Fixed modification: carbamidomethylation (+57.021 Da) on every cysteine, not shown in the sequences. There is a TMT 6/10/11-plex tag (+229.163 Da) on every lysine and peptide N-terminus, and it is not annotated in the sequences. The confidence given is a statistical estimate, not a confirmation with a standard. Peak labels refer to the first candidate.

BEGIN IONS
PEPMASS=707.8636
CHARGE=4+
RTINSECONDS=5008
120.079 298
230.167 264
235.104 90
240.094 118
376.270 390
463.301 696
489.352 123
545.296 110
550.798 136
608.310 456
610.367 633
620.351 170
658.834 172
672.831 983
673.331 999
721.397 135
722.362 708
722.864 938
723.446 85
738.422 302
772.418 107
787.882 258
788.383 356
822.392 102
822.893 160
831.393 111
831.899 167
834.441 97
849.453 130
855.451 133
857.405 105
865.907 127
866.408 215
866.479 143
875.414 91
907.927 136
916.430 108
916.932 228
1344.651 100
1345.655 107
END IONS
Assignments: 376.270 [y1 +K], 463.301 [y2 +S], 610.367 [y3 +F], 738.422 [y4 +Q], 866.479 [y5 +Q], 550.798 [b8^2], 608.310 [b9^2 +D], 1344.651 [b10 +E], 672.831 [b10^2], 722.362 [b11^2 +V], 787.882 [b12^2 +M], 831.393 [b13^2 +S], 721.397 [y4-NH3], 849.453 [y5-NH3], 822.392 [b13-H2O^2], 822.893 [b13-NH3^2], 865.907 [b14-H2O^2], 866.408 [b14-NH3^2], 916.430 [b15-H2O^2], 916.932 [b15-NH3^2], 235.104 [internal FS], 120.079 [imm(F)], 230.167 [whole tag], 673.331 [b10^2 13C], 722.864 [b11^2 13C], 788.383 [b12^2 13C], 831.899 [b13^2 13C], 1345.655 [b10 13C]
Candidate peptides: {"QRFPLGGDDEVMSSTLQQFSK": "very strong"}
Modified residues: only the fixed ones
Calculated mass: 2827.4580 Da
Error: -11.6 ppm
Bonds covered: 11 of 20
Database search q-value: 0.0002
Measured neutral mass: 2827.425 Da
Order not shown by the fragments: Q1-D8, S14-L16

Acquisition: Source organism: Mus musculus. Sample conditions: run type: fraction series; material: striatum; mixed conditions: vehicle + L-dopa and sitagliptin + L-dopa; fraction: fraction 09. Enzyme used for proteolysis: trypsin. For these measurements the instrument was Orbitrap Exploris 240 and fragmentation was done by HCD.